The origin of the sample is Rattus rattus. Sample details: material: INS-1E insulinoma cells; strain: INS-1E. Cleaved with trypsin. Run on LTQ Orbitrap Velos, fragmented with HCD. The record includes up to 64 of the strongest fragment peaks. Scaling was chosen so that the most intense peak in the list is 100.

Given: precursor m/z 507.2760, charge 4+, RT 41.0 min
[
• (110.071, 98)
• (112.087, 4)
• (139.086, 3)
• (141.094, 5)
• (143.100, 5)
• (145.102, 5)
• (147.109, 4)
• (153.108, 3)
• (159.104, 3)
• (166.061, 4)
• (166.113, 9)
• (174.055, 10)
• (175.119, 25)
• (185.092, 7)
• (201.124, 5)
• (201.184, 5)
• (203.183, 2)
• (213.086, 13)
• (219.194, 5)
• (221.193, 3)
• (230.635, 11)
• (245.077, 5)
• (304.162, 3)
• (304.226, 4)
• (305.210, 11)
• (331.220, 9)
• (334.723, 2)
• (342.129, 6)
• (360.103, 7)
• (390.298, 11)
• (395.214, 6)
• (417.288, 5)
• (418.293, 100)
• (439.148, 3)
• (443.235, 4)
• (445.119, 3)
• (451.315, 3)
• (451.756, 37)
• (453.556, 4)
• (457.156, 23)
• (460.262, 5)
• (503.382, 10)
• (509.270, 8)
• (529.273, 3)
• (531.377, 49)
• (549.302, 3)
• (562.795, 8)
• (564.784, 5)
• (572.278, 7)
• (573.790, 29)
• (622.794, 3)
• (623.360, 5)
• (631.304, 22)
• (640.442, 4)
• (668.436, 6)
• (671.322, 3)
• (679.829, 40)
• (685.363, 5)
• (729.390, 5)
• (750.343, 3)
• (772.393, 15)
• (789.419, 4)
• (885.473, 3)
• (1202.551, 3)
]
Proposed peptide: (itraq8)-LIHPDEDISLEERR 99%
Mods: an iTRAQ 8-plex tag on the N-terminus
Molecular formula: C80[13C]7H144N25[15N]O29
Monoisotopic mass: 2025.0798 Da
Precursor mass error: -2.4 ppm
Backbone bonds with an ion: 11 of 13
Fragment assignments: 110.07 (immonium H); 112.09 (immonium R-NH3); 166.11 (y(2)++); 175.12 (y(1)); 185.09 (internal PD-CO); 201.12 (internal IS); 213.09 (internal PD); 230.64 (y(3)++); 245.08 (internal DE); 305.21 (tag ion); 331.22 (y(2)); 334.72 (b(3)++); 342.13 (internal PDE); 360.10 (internal DED); 390.30 (a(1)); 395.21 (y(6)++); 418.29 (b(1)); 443.24 (y(3)-NH3); 451.76 (y(7)++); 453.56 (y(11)+++); 457.16 (internal PDED); 460.26 (y(3)); 503.38 (a(2)); 509.27 (y(8)++); 531.38 (b(2)); 562.80 (b(7)++); 564.78 (y(9)-H2O++); 572.28 (y(4)-NH3); 573.79 (y(9)++); 622.79 (y(10)-NH3++); 631.30 (y(10)++); 640.44 (a(3)); 668.44 (b(3)); 671.32 (y(11)-NH3++); 679.83 (y(11)++); 685.36 (y(5)-NH3); 772.39 (y(6)-NH3); 789.42 (y(6)); 885.47 (y(7)-NH3)